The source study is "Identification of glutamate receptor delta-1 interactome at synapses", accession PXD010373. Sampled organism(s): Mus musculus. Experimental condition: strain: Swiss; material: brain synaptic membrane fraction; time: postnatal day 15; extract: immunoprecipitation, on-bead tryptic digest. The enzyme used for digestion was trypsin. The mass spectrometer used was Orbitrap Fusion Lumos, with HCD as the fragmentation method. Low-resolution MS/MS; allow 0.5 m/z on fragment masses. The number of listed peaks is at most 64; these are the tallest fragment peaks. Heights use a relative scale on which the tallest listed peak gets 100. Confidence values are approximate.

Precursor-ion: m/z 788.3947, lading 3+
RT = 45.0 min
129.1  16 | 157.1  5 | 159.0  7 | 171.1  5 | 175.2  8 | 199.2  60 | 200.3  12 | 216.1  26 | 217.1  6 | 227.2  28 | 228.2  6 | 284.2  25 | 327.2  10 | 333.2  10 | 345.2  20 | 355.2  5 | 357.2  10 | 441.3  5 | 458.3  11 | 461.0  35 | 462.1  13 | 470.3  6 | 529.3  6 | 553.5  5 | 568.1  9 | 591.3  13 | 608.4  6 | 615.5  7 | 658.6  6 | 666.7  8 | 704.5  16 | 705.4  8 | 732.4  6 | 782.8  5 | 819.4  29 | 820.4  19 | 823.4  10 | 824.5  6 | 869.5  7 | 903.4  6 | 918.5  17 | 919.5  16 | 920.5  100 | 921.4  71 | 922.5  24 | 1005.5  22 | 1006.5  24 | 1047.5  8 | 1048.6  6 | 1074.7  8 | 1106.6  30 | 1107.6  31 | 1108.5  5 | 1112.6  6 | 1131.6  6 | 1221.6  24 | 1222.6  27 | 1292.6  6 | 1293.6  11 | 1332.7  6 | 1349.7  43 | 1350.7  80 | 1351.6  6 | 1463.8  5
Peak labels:
mz,ion
157.1,y1-H2O
175.2,y1
199.2,b2-NH3
216.1,b2
327.2,b3-H2O
345.2,b3
441.3,b4-NH3
458.3,b4
461.0,y8++
529.3,b5
591.3,y5-NH3
608.4,y5
823.4,y7
824.5,y7 isotope
869.5,b17-H2O++
903.4,y8-NH3
920.5,y8
921.4,y8 isotope
1047.5,b10
1048.6,b10 isotope
1074.7,y20++
1106.6,y10
Peptide call: SQELAKEGFGPLSVPSQQSSMR, probability 90%
Modified residues: none
Monoisotopic mass: 2362.1587 Da
Precursor mass error: +1.5 ppm
Share of listed intensity explained: 42%
Backbone bonds with an ion: 10 of 21
Species: Mus musculus
Observed mass: 2362.162 Da
Residues whose order the peaks leave open: S1-Q2, K6-G10, P11-L12, S13-V14, S16-Q17, Q18-M21